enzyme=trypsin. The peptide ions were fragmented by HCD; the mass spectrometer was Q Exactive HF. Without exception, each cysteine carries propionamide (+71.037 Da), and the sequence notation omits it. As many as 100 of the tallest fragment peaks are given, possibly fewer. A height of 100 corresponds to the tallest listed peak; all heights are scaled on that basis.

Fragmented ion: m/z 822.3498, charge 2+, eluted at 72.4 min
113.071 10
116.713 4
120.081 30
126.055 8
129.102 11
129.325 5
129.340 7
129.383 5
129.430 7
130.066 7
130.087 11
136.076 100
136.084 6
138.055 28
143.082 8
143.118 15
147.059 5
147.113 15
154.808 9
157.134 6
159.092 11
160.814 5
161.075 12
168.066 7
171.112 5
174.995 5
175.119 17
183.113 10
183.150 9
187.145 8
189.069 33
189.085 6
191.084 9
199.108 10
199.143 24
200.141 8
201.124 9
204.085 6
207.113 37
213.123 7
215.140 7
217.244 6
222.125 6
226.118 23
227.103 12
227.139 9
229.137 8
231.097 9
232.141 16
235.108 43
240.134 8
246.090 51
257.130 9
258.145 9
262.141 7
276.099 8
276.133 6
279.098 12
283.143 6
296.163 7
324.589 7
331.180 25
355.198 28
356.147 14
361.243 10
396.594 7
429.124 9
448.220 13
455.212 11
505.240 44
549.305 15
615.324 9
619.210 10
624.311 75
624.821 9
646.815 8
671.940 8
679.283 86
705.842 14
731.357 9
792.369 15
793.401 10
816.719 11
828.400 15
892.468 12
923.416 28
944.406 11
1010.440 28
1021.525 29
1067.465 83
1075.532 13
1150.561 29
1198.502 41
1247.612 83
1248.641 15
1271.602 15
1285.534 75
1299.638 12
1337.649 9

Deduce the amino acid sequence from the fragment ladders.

The precursor at m/z 822.3498 with charge 2+ has a neutral mass of 1642.685 Da.

y ions, from the C-terminus, starting at water plus a proton (19.018):
y1 147.113: +128.095 = K
y2 262.141: +115.028 = D
y3 448.220: +186.079 = W
y4 505.240: +57.020 = G
y5 679.283: +174.043 = C(+71.04)
y6 792.369: +113.086 = L/I
y7 923.416: +131.047 = M
y8 1010.440: +87.024 = S
y9 1067.465: +57.025 = G
y10 1198.502: +131.037 = M
y11 1285.534: +87.032 = S
Step from the last y ion to MH+: 358.16 = residues left unassigned

b ions: N-terminus first, starting mass one proton (1.007):
b2 189.069: +188.062 = a gap consistent with G + M, or S + T
b3 246.090: +57.021 = G

Between the cleavages of b 246.090 and y 1285.534, by the precursor mass: 113.08 = L/I

These steps get as far as [gap 188.062]GLSMGSMLCGWDK, leaving the gaps open. I and L are not distinguished.

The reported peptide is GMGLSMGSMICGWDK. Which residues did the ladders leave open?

188.062: GM, 188.062 by calculation
Calculated mass 1642.698 Da; observed 1642.685 Da.

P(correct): 90%
Assigned peaks: 147.113 y(1)+ | 262.141 y(2)+ | 448.220 y(3)+ | 505.240 y(4)+ | 679.283 y(5)+ | 792.369 y(6)+ | 923.416 y(7)+ | 1010.440 y(8)+ | 1067.465 y(9)+ | 1198.502 y(10)+ | 1285.534 y(11)+ | 189.069 b(2)+ | 246.090 b(3)+ | 129.102 y(1)-H2O+ | 130.087 y(1)-NH3+ | 161.075 a(2)+ | 240.134 int. GLS-H2O | 258.145 int. GLS | 276.099 int. SMG | 159.092 W immonium